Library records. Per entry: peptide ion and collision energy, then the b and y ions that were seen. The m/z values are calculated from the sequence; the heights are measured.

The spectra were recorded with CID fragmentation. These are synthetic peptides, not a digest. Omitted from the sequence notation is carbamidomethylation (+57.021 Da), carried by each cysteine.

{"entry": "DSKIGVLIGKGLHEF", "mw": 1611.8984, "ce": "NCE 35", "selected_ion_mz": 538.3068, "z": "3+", "mz": [166.0842, 166.0863, 203.0663, 222.6263, 251.1370, 273.1396, 295.1288, 301.6503, 331.1612, 357.2133, 394.2085, 413.7553, 432.1878, 442.2660, 444.2453, 450.7505, 501.2667, 506.3135, 507.2926, 534.8242, 545.2719, 585.3375, 591.3663, 600.3351, 602.2933, 641.8795, 659.8957, 705.9270, 713.4192, 724.4170, 730.3882, 749.4431, 787.4097, 826.5033, 883.5247, 900.4938, 1011.6197, 1013.5778, 1068.6411, 1112.6462], "intensity": [33, 33, 4, 1, 4, 1, 15, 1, 8, 6, 23, 7, 14, 13, 14, 38, 20, 25, 29, 1, 3, 79, 9, 29, 45, 61, 100, 21, 50, 65, 14, 12, 61, 12, 5, 15, 1, 2, 1, 1], "ion": ["b3^2", "y1", "b2", "b4^2", "b5^2", "y4^2", "y2", "y5^2", "b3", "b7^2", "y7^2", "b8^2", "y3", "b9^2", "b4", "y8^2", "b5", "b10^2", "y9^2", "b11^2", "y4", "y11^2", "b12^2", "b6", "y5", "y12^2", "b13^2", "y13^2", "b7", "b14^2", "y6", "y14^2", "y7", "b8", "b9", "y8", "b10", "y9", "b11", "y10"]}

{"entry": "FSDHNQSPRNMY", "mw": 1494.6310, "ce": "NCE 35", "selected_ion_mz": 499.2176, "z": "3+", "mz": [182.0812, 235.1077, 244.1004, 292.1365, 301.1219, 313.1216, 340.6629, 350.1347, 365.1512, 384.1789, 408.6672, 427.1646, 448.2082, 457.1936, 505.2296, 535.2441, 573.7591, 583.2657, 592.2656, 601.2365, 631.2726, 657.7858, 674.7886, 680.3185, 729.2951, 767.3505, 816.3271, 895.4091, 913.3799, 1009.4520, 1069.4810], "intensity": [10, 2, 1, 1, 1, 1, 4, 1, 4, 2, 14, 1, 1, 1, 1, 1, 1, 3, 15, 1, 5, 100, 7, 26, 3, 3, 4, 1, 1, 1, 1], "ion": ["y1", "b2", "b4^2", "y4^2", "b5^2", "y2", "y5^2", "b3", "b6^2", "y6^2", "b7^2", "y3", "y7^2", "b8^2", "y8^2", "b9^2", "y9^2", "y4", "b10^2", "b5", "y10^2", "b11^2", "y11^2", "y5", "b6", "y6", "b7", "y7", "b8", "y8", "b9"]}

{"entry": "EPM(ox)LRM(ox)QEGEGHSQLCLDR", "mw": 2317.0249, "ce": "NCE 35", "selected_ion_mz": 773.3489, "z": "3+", "mz": [227.1026, 282.1339, 290.1459, 322.1653, 374.1380, 395.6830, 402.7053, 403.2299, 446.2213, 487.2221, 514.7507, 524.2335, 543.2615, 563.2606, 607.7828, 617.2656, 636.2935, 643.3232, 645.7763, 676.3447, 700.8148, 714.3057, 757.8218, 764.8441, 790.3586, 804.4033, 821.8511, 838.3618, 878.3931, 891.4353, 916.4124, 918.4172, 972.9543, 1014.9504, 1028.4941, 1046.4720, 1047.4598, 1085.5156, 1094.9984, 1104.4812, 1233.5238, 1271.5797, 1290.5453, 1400.6223, 1427.6042], "intensity": [2, 3, 6, 1, 2, 9, 4, 7, 5, 4, 32, 3, 46, 41, 6, 9, 48, 12, 18, 34, 35, 42, 31, 96, 8, 51, 14, 14, 11, 100, 13, 9, 8, 10, 18, 4, 26, 18, 4, 7, 11, 10, 8, 4, 2], "ion": ["b2", "y4^2", "y2", "b5^2", "b3", "b6^2", "y6^2", "y3", "y7^2", "b4", "y8^2", "b8^2", "y9^2", "y4", "y10^2", "b10^2", "y11^2", "b5", "b11^2", "y5", "y12^2", "b12^2", "b13^2", "y13^2", "b6", "y6", "b14^2", "y14^2", "b15^2", "y7", "y15^2", "b7", "y16^2", "b17^2", "y8", "y17^2", "b8", "y9", "y18^2", "b9", "b10", "y11", "b11", "y12", "b12"]}

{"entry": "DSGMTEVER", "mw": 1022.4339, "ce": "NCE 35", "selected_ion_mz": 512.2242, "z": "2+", "mz": [175.1190, 203.0663, 260.0877, 304.1616, 382.6840, 391.1282, 403.2299, 411.1947, 454.7108, 492.1759, 532.2725, 621.2184, 633.3203, 720.2869, 764.3607, 821.3822, 849.3295, 908.4142], "intensity": [15, 12, 14, 15, 1, 29, 20, 6, 7, 15, 23, 7, 100, 9, 10, 46, 8, 1], "ion": ["y1", "b2", "b3", "y2", "y6^2", "b4", "y3", "y7^2", "y8^2", "b5", "y4", "b6", "y5", "b7", "y6", "y7", "b8", "y8"]}

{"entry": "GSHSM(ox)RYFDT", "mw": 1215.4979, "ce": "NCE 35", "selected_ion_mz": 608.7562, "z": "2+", "mz": [235.0925, 282.1197, 336.6477, 351.1663, 369.1517, 382.1609, 418.1794, 424.6840, 468.2000, 491.7136, 516.1871, 536.7295, 545.2242, 549.2271, 580.2455, 672.2882, 701.3253, 835.3516, 848.3607, 935.3928, 982.4200, 1072.4517, 1097.4469], "intensity": [2, 5, 1, 1, 3, 1, 4, 1, 2, 24, 2, 47, 4, 100, 4, 3, 4, 7, 5, 18, 3, 1, 1], "ion": ["y2", "b3", "b6^2", "y5^2", "b4", "y3", "b7^2", "y6^2", "y7^2", "b8^2", "b5", "y8^2", "y4", "b9^2", "y9^2", "b6", "y5", "b7", "y6", "y7", "b8", "y8", "b9"]}

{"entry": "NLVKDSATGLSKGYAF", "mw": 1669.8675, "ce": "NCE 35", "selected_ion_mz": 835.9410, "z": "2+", "mz": [228.1343, 237.1234, 327.2027, 400.1867, 415.2243, 455.2976, 457.2082, 472.2478, 500.2771, 551.2824, 570.3246, 585.3031, 607.8406, 608.7958, 636.3513, 657.3566, 672.3351, 672.8433, 717.8830, 722.3776, 728.3937, 753.4016, 778.9196, 785.4192, 829.4414, 842.4407, 886.4629, 943.4883, 999.5469, 1014.5255, 1086.5790, 1101.5575, 1214.6740, 1216.5845, 1271.6954, 1344.6794, 1434.7587, 1443.7478, 1505.7958], "intensity": [1, 1, 48, 2, 1, 3, 3, 7, 1, 1, 30, 33, 4, 2, 10, 13, 100, 100, 60, 82, 23, 56, 32, 15, 1, 28, 9, 56, 56, 25, 30, 61, 32, 82, 6, 70, 4, 17, 1], "ion": ["b2", "y2", "b3", "y3", "b8^2", "b4", "y4", "y9^2", "b10^2", "y11^2", "b5", "y5", "b12^2", "y12^2", "b13^2", "b6", "y6", "y13^2", "b14^2", "y14^2", "b7", "b15^2", "y15^2", "y7", "b8", "y8", "b9", "y9", "b10", "y10", "b11", "y11", "b12", "y12", "b13", "y13", "b14", "y14", "b15"]}